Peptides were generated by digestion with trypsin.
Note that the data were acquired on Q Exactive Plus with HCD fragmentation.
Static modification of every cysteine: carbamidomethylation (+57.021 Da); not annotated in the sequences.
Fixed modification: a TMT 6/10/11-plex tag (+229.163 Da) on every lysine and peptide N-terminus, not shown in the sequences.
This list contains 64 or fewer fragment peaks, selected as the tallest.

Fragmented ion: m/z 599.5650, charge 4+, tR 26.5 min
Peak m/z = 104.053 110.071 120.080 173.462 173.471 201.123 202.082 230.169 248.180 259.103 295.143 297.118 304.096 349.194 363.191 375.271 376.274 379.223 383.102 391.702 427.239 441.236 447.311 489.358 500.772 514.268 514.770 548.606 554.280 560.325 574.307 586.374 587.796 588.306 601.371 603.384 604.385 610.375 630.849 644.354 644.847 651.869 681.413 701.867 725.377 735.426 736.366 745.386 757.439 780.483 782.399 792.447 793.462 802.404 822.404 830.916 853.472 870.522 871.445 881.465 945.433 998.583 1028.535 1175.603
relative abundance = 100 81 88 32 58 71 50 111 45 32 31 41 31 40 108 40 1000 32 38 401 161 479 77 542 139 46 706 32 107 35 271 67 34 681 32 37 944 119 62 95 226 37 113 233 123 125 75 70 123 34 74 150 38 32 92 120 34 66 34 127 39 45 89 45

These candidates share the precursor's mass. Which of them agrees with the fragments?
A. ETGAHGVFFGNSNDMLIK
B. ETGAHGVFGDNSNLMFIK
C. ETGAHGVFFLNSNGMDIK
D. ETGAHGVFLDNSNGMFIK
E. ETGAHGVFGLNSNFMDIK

Candidate C. Series b and y, matched ions: 12 for A, 10 for B, 21 for C, 10 for D and 13 for E.

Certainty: almost certain, 99%
Fragment annotation: 104.05 [Imm-M]; 110.07 [Imm-H]; 120.08 [Imm-F]; 202.08 [int(NS)]; 230.17 [intact tag]; 259.10 [int(SNG)]; 295.14 [int(FF)]; 304.10 [int(GMD)]; 363.19 [b5++]; 376.27 [y1]; 391.70 [b6++]; 441.24 [b7++]; 489.36 [y2]; 514.77 [b8++]; 554.28 [y8++]; 586.37 [y3-H2O]; 588.31 [b9++]; 604.39 [y3]; 644.85 [b10++]; 701.87 [b11++]; 725.38 [b5]; 735.43 [y4]; 745.39 [b12++]; 782.40 [b6]; 792.45 [y5]; 802.40 [b13++]; 822.40 [b14-NH3++]; 830.92 [b14++]; 853.47 [a7]; 881.47 [b7]; 945.43 [b16-NH3++]; 1028.54 [b8]; 1175.60 [b9]